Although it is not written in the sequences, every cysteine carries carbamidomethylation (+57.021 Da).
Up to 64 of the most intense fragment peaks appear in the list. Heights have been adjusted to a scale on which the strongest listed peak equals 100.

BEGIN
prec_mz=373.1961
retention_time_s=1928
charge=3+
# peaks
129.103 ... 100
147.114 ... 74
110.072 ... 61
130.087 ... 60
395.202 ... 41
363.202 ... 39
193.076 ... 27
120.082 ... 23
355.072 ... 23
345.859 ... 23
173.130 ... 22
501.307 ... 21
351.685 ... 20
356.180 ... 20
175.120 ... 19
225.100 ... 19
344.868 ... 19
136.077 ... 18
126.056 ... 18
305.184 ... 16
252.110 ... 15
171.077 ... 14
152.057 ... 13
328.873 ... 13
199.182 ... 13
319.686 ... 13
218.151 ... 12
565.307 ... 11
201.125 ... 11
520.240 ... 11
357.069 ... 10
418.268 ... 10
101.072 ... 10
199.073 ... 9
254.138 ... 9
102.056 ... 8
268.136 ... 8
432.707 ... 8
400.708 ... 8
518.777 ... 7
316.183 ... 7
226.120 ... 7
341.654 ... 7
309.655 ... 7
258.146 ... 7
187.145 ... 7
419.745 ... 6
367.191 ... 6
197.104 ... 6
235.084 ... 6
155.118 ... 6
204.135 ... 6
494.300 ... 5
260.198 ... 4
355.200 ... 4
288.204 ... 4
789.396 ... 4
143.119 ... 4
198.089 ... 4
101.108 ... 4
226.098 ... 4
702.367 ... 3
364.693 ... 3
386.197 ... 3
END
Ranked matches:
#1 QSLSHM(ox)LSAK [secure]
Modified residues: oxidation on M6
Elemental formula: C46H80N14O16S
Calculated mass: 1116.5597 Da
Intensity explained: 55%
Protein match: Coatomer subunit beta (COPB1, P53618)
Position in protein: 637-646
Neutral mass: 1116.566 Da
Fragment matches: 129.103 is y1-H2O, 147.114 is y1, 110.072 is H immonium, 130.087 is y1-NH3, 395.202 is y7^2+, 363.202 is y7-CH4SO^2+, 501.307 is y5-CH4SO, 351.685 is y6^2+, 305.184 is y3, 319.686 is y6-CH4SO^2+, 218.151 is y2, 565.307 is y5, 201.125 is y2-NH3, 418.268 is y4, 101.072 is a1, 199.073 is b2-NH3, 268.136 is b5-H2O^2+, 341.654 is b6-H2O^2+, 367.191 is p-H2O^3+, 789.396 is y7, 198.089 is b2-H2O, 101.108 is K immonium, 702.367 is y6, 386.197 is y7-H2O^2+

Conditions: The biological material was derived from Homo sapiens. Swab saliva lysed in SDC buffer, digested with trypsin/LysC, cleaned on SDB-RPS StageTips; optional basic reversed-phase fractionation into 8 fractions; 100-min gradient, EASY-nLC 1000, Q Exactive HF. Experimental condition: material: saliva; clinical group: healthy; fraction: 3. Cleaved with trypsin. MS/MS fragmentation: HCD.